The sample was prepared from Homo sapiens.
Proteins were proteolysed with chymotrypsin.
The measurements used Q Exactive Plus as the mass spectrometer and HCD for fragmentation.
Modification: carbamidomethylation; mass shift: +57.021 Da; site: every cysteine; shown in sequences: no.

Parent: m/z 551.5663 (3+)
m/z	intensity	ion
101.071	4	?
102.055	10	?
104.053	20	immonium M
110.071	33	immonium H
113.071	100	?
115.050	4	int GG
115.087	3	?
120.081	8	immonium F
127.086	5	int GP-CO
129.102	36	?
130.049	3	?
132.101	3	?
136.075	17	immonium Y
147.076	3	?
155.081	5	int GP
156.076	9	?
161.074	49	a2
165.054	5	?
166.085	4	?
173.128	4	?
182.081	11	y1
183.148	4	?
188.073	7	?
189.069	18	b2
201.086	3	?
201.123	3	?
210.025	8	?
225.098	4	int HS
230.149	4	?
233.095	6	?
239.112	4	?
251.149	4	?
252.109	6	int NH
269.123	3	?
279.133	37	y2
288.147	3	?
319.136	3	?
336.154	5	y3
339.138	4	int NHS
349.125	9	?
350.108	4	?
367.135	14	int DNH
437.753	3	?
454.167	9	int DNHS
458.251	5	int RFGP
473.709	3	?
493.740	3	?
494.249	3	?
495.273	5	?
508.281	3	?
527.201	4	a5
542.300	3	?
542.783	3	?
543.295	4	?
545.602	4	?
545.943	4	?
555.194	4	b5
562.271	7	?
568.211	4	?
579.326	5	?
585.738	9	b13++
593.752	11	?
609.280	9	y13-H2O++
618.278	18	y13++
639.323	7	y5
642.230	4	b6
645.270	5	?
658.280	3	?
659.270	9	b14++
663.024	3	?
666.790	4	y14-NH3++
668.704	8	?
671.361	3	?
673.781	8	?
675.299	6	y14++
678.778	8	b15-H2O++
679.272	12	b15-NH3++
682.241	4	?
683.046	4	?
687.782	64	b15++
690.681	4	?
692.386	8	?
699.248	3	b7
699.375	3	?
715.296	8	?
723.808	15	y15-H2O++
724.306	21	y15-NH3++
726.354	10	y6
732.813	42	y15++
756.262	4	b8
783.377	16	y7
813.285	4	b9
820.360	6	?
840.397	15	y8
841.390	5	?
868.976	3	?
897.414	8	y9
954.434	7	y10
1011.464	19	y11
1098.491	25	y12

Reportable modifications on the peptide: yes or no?
No modifications to list.

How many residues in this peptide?
It has 17 residues.

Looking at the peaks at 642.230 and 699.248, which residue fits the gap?
Measured gap 57.018 versus residue mass 57.021: a match to glycine (G).

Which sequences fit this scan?
1) GMDNHSGGGGGSRFGPY	confident

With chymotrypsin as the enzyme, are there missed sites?
Cleavage was missed after F14, for a total of 1.

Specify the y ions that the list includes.
y1, y2, y3, y5, y6, y7, y8, y9, y10, y11, y12, y13, y14 and y15.